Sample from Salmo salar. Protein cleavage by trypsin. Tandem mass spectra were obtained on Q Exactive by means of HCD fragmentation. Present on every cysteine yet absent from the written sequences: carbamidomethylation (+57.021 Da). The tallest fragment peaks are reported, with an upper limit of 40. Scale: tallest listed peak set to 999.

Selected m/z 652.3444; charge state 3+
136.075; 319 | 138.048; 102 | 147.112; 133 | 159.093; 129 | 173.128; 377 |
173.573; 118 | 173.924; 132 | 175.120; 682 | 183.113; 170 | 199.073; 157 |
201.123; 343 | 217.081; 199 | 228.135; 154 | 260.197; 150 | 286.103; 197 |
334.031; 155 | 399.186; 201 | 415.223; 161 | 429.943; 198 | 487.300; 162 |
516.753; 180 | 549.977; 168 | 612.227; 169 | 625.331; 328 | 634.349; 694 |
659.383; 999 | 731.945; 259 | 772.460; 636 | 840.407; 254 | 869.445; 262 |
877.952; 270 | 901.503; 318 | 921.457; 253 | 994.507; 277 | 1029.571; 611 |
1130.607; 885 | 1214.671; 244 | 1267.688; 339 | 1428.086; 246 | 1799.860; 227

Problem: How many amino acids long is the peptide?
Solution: It contains 18 residues.

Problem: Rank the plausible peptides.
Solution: LSSELSAHTQEITALQAR (high)

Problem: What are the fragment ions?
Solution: 659.383 = y6, 1130.607 = y10, 634.349 = y11^2, 175.120 = y1, 772.460 = y7, 1029.571 = y9, 173.128 = a2, 201.123 = b2, 1267.688 = y11, 625.331 = y11-18^2, 901.503 = y8, 877.952 = y16^2, 869.445 = y16-17^2, 921.457 = y17^2, 399.186 = b4-18, 217.081 = int(SE), 183.113 = b2-18, 487.300 = y4, 199.073 = int(SE-18)

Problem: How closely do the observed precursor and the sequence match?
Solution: The calculated value is m/z 652.3446, and the resulting error is -0.3 ppm.